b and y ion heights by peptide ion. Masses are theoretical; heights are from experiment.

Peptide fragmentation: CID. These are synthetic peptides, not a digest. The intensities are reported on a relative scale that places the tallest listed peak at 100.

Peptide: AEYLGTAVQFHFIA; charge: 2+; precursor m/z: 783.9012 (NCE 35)
364.1503 12 b3
477.2344 7 b4
487.2664 6 y4
534.2559 4 b5
545.7877 4 y10^2
602.3297 3 y11^2
609.3011 3 b11^2
634.3348 13 y5
635.3035 10 b6
682.8353 28 b12^2
683.8613 21 y12^2
706.3406 10 b7
739.3774 100 b13^2
748.3826 2 y13^2
762.3933 28 y6
805.4091 11 b8
861.4617 29 y7
932.4988 18 y8
933.4677 15 b9
1033.5465 12 y9
1080.5360 5 b10
1090.5680 39 y10
1203.6521 9 y11
1217.5950 4 b11
1364.6633 6 b12
1366.7155 2 y12

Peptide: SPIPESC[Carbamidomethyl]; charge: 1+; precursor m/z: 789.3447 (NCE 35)
266.0805 10 y2
492.1759 100 y4
524.2715 5 b5
605.2599 10 y5
611.3035 7 b6

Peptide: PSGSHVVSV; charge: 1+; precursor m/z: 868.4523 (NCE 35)
466.2045 16 b5
540.3140 3 y5
565.2729 70 b6
664.3413 100 b7
684.3675 4 y7
751.3734 35 b8
771.3995 2 y8